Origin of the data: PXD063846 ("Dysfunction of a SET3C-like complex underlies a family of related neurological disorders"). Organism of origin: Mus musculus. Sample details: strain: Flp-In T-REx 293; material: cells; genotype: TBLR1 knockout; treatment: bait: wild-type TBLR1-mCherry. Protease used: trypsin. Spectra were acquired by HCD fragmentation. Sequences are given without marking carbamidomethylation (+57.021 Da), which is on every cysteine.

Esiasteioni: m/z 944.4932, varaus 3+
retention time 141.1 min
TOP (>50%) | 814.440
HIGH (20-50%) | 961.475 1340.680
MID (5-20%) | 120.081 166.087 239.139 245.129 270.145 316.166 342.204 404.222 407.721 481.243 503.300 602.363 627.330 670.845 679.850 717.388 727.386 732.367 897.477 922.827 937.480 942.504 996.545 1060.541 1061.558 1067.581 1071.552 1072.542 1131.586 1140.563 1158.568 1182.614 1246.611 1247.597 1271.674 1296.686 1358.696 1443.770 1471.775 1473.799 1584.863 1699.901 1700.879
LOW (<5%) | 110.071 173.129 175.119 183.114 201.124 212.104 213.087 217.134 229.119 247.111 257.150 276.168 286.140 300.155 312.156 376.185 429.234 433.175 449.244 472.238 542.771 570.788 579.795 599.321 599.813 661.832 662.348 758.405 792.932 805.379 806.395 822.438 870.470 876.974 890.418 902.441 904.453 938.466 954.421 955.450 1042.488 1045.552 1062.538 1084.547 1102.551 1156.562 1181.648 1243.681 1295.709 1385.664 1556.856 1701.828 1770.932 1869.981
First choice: GTVFDGRPIESLSLIDAVM(+15.99)PDVVQTR (highly likely)
Mods: oxidation on M19
Calculated mass: 2830.4535 Da
Backbone bonds with an ion: 12 of 25
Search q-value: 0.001
Source protein: F-box-like/WD repeat-containing protein TBL1X (Tbl1x, Q9QXE7)
Residues: 70-95
Specificity: one end was not made by the enzyme
Fragment annotation:
120.081,Imm-F
175.119,y1
276.168,y2
286.140,DAV internal
300.155,IDA internal
312.156,PDV internal
342.204,LID internal
404.222,y3
407.721,y7^2
429.234,SLID internal
433.175,DAVM(+15.99) internal
449.244,y8-64^2
472.238,y8-18^2
481.243,y8^2
503.300,y4
602.363,y5
717.388,y6
814.440,y7
897.477,y8-64
961.475,y8
996.545,y9-64
1060.541,y9
1067.581,y10-64
1072.542,b10
1131.586,y10
1182.614,y11-64
1246.611,y11
1700.879,b16